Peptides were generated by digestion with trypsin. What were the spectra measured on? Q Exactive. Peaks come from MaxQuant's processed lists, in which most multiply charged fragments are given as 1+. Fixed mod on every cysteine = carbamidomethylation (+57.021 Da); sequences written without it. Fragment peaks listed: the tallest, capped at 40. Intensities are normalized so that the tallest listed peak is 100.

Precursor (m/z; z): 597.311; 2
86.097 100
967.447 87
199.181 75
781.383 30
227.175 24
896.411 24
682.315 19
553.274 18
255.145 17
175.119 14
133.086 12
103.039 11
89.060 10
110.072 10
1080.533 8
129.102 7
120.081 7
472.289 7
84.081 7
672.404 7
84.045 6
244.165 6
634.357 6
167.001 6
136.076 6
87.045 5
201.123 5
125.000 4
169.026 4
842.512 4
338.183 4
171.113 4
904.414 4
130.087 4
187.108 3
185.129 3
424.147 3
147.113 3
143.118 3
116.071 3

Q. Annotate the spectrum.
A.
y1 175.119
y2 338.183
y4 553.274
y5 682.315
y6 781.383
y7 896.411
y8 967.447
y9 1080.533
b2 227.175
a2 199.181
internal IA 185.129
imm(E-H2O) 84.045
imm(L/I) 86.097
imm(Y) 136.076

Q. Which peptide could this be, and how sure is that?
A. IIADVESQYR [99%]